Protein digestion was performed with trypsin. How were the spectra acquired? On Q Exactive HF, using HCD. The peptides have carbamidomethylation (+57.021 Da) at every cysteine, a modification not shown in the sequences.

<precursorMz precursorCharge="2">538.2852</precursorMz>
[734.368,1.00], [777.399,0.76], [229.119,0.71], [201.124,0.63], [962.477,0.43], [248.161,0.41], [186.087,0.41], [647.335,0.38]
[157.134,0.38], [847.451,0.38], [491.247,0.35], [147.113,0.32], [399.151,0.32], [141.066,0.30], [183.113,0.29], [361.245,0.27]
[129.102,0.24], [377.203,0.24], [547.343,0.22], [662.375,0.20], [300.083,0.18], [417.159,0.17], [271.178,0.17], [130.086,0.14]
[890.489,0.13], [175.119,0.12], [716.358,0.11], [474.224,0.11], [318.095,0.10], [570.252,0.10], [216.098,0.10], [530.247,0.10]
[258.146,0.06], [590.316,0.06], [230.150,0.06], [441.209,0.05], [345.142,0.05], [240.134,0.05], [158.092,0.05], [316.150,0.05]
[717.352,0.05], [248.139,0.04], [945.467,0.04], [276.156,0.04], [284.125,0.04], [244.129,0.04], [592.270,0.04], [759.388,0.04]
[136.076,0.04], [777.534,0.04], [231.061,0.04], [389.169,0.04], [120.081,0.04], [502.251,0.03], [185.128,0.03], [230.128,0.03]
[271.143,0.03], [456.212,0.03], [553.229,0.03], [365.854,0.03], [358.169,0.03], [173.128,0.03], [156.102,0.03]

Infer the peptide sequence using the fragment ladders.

Neutral precursor mass: 1074.556 Da, from m/z 538.2852 at charge 2+.

y series from the C-terminal end, starting value H2O + H+ (19.018):
y1 147.113: +128.095 = K
y2 276.156: +129.043 = E
y3 377.203: +101.047 = T
y4 491.247: +114.044 = N
y5 590.316: +99.069 = V
y6 647.335: +57.019 = G
y7 734.368: +87.033 = S
y8 847.451: +113.083 = L/I
y9 962.477: +115.026 = D
Intact peptide (MH+) less the final y ion: 113.09 = L/I

With a calculated mass of 1074.556 Da, IDISGVNTEK is the matched peptide. The ladders do not distinguish L from I.

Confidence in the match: high
Fragment matches: y1 (147.113) | y2 (276.156) | y3 (377.203) | y4 (491.247) | y5 (590.316) | y6 (647.335) | y7 (734.368) | y8 (847.451) | y9 (962.477) | b2 (229.119) | y1-H2O (129.102) | y1-NH3 (130.086) | y2-H2O (258.146) | y4-NH3 (474.224) | y7-H2O (716.358) | a2 (201.124) | internal NT (216.098) | internal SGV (244.129) | internal DIS (316.150) | internal NTE (345.142)